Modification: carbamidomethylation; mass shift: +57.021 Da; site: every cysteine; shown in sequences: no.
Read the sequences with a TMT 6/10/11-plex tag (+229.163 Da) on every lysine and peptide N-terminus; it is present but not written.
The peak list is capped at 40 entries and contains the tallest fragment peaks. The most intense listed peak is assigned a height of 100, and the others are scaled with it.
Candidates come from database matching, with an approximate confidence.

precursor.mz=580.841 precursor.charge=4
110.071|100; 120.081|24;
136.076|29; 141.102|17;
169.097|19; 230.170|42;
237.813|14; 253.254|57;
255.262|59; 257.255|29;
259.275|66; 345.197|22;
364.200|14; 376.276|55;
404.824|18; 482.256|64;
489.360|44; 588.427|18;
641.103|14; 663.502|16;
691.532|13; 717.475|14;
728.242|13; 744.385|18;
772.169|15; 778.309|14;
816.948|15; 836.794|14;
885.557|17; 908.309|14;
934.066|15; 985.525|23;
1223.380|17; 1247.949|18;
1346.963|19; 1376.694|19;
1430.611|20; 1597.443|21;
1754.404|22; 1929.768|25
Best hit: DHVYLQLSHLPAEVLK
Conf.: 99%
Explained intensity: 42% | Bonds covered: 9 of 15 | Stretches of unproven order: V3-Y4, L5-Q6, L7-L10, P11-A12
Fragment annotation:
110.07 → imm. H
136.08 → imm. Y
230.17 → tag ion
345.20 → b1
376.28 → y1
482.26 → b2
489.36 → y2
588.43 → y3
717.48 → y4
744.39 → b4
885.56 → y6
985.53 → b6

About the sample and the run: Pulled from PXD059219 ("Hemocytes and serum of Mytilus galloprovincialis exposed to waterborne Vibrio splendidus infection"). organism=Mytilus galloprovincialis. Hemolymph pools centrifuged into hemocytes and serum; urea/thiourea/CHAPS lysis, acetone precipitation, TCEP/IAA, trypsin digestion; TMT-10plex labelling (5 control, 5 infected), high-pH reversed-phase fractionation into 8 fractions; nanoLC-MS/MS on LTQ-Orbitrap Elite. Sample conditions: run type: fraction series; material: hemocytes; tmt mix: 5 control and 5 Vibrio splendidus infected pools; fraction: high pH fraction 6. Peptides were produced with trypsin as the protease. Mass spectrometer: LTQ Orbitrap Elite.